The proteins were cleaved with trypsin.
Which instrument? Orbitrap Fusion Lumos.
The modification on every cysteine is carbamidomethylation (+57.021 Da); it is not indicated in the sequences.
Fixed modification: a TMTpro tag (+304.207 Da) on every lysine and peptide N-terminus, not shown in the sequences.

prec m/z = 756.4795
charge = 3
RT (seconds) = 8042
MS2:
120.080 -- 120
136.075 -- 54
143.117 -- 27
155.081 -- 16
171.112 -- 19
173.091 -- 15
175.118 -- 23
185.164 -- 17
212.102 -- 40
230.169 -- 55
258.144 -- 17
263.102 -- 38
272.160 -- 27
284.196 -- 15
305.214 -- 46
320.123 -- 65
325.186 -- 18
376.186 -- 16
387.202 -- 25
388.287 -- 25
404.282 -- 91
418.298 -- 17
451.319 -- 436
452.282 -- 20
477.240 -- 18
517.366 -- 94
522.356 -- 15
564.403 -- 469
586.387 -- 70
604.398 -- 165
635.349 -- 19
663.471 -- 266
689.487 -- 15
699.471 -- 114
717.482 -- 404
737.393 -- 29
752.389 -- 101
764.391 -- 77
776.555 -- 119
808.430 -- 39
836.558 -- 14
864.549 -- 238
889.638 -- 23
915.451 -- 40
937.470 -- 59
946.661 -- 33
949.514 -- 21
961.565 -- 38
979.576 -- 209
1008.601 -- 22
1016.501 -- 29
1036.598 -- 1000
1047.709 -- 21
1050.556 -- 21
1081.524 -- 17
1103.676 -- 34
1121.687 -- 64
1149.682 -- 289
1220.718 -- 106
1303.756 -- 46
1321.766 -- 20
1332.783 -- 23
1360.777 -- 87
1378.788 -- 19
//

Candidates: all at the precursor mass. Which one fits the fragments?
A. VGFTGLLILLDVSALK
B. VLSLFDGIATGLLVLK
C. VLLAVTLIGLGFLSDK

VLSLFDGIATGLLVLK, option B.

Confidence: secure, 99%
Annotated peaks:
b7: 1036.598
y2: 564.403
y1: 451.319
b4: 717.482
b8: 1149.682
y3: 663.471
b5: 864.549
b6: 979.576
b3: 604.398
Imm-F: 120.080
y4: 776.555
b4-H2O: 699.471
b9: 1220.718
b2: 517.366
b1: 404.282
b11-H2O: 1360.777
b3-H2O: 586.387
FDG internal: 320.123
a8: 1121.687
b10-H2O: 1303.756
tag ion: 305.214
b6-H2O: 961.565
FD internal: 263.102
y6: 946.661
GI-CO internal: 143.117
TGL internal: 272.160
y5: 889.638
a7: 1008.601
y7: 1047.709
b10: 1321.766
b11: 1378.788
GI internal: 171.112
LFD internal: 376.186
AT-H2O internal: 155.081
AT internal: 173.091
a4: 689.487
GLL internal: 284.196
a5: 836.558